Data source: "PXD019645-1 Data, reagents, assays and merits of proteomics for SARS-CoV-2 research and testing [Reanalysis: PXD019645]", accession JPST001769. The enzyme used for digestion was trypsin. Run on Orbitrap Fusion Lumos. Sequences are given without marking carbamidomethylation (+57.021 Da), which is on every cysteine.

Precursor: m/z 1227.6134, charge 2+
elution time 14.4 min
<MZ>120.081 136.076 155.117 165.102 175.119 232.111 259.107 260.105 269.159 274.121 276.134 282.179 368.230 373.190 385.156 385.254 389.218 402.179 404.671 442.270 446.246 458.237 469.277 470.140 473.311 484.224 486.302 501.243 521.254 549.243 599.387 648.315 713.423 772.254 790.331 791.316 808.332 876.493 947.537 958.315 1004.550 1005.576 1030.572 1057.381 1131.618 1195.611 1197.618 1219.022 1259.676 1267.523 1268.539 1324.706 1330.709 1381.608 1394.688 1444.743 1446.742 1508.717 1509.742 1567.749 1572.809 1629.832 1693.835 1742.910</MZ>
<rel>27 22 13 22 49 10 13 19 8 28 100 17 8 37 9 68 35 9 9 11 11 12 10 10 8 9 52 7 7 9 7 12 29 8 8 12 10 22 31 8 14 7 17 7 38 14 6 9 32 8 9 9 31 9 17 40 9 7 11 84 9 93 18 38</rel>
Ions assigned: imm F = 120.081; imm Y = 136.076; y1 = 175.119; internal-CV-CO = 232.111; b2-NH3 = 259.107; internal-CV = 260.105; internal-LC = 274.121; b2 = 276.134; y3-NH3 = 368.230; internal-LCV = 373.190; y3 = 385.254; b3 = 389.218; internal-QLC = 402.179; y4-NH3 = 469.277; y4 = 486.302; a4 = 521.254; b4 = 549.243; y5 = 599.387; b5 = 648.315; y6 = 713.423; y7 = 876.493; y8 = 947.537; y9-CH4SO = 1030.572; y10-CH4SO = 1131.618; y10 = 1195.611; y11-CH4SO = 1259.676; y12-CH4SO = 1330.709; y13-CH4SO = 1444.743; y14-CH4SO = 1572.809; y15-CH4SO = 1629.832; y15 = 1693.835; y16-CH4SO = 1742.910
Candidates, best first: {"FQLCVLGQNAQTM(ox)AYNITPLR": "99%"}
PTMs: oxidation on M13 | Molecular formula: C107H172N30O32S2 | Error: -3.0 ppm | Bond coverage: 13 of 20 | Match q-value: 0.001 | Precursor neutral mass: 2453.212 Da | Order not fixed by the main ion series: F1-Q2, G7-Q11, T12-M13, P19-L20